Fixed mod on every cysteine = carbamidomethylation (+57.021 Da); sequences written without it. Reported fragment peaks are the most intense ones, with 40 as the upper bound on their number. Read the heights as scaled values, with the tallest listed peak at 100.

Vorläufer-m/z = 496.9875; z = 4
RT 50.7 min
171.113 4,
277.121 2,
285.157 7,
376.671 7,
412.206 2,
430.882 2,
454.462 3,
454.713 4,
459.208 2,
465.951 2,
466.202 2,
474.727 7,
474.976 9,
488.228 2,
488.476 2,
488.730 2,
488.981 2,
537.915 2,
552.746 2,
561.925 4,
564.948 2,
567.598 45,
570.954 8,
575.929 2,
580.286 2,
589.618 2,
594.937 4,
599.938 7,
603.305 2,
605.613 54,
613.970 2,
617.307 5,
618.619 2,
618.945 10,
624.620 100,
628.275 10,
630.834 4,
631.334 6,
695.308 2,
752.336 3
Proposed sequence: IGNPLDRDTNHGPQNHEA, 90%
Error: +3.1 ppm | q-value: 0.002 | Species: Mus musculus | Observed mass: 1983.921 Da | Peptide ends: one end was not made by the enzyme | Order not shown by the fragments: P4-D6, R7-D8, T9-H11, P13-H16, E17-A18
Peak identities: 695.31 = y6, 752.34 = y7, 376.67 = y7 2+, 552.75 = y10 2+, 459.21 = y12 3+, 567.60 = y15 3+, 605.61 = y16 3+, 454.46 = y16 4+, 624.62 = y17 3+, 171.11 = b2, 285.16 = b3, 617.31 = b11 2+, 430.88 = b12 3+, 589.62 = b16 3+, 454.71 = y16 4+ 13C

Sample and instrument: The sample was prepared from Mus musculus. Experimental condition: run type: fraction series; strain: C57BL/6; material: cerebellum; extract: synaptosome fraction; treatment: DSSO cross-linking; fraction: SCX fraction 19. Proteins were digested with trypsin. Instrument: LTQ Orbitrap Elite; fragmentation: CID.